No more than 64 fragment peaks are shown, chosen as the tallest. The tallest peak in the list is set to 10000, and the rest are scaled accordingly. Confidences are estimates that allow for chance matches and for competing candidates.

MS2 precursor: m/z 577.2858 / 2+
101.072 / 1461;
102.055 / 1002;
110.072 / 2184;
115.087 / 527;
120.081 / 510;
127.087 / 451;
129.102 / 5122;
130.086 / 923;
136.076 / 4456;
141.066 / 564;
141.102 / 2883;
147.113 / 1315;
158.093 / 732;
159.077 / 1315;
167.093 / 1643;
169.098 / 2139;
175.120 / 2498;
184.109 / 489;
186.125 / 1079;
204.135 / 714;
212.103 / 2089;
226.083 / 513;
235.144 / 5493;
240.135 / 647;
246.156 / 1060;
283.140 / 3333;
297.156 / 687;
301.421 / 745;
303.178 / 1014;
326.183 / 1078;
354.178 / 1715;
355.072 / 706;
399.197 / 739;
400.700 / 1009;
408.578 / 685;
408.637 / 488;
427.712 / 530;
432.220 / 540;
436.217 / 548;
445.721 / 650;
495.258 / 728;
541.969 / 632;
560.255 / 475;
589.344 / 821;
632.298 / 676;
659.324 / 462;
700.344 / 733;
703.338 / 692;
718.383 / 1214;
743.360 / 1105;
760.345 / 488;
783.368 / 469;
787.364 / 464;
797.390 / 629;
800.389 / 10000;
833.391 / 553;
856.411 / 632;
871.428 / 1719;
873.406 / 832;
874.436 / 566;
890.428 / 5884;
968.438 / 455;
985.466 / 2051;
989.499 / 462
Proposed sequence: APNAPAAEE[Carbamidomethyl]AR
Estimated confidence: 0.70
Also possible: APNAPAAE[Carbamidomethyl]EAR, probability 0.05
Peak annotations (first sequence):
- E immonium, 102.06
- a2, 141.10
- y1-17, 158.09
- b2, 169.10
- y1, 175.12
- internal-APA, 240.14
- y2, 246.16
- b3, 283.14
- a4, 326.18
- b4, 354.18
- y7^2, 400.70
- y3, 432.22
- y8^2, 436.22
- y5, 632.30
- y6, 703.34
- y7-17, 783.37
- y7, 800.39
- y8, 871.43
- y9-17, 968.44
- y9, 985.47

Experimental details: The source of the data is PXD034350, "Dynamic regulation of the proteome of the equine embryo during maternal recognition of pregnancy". The material is from Equus caballus. Embryo samples concentrated on 10K Amicon filters, short SDS-PAGE, in-gel reduction, alkylation, LysC and trypsin digestion; nano-LC on a 50 cm C18 EasySpray column coupled to a Q Exactive HF-X, data-dependent acquisition, MaxQuant analysis. Sample details: material: embryo (conceptus). The digest was prepared with trypsin. Frag. method: HCD.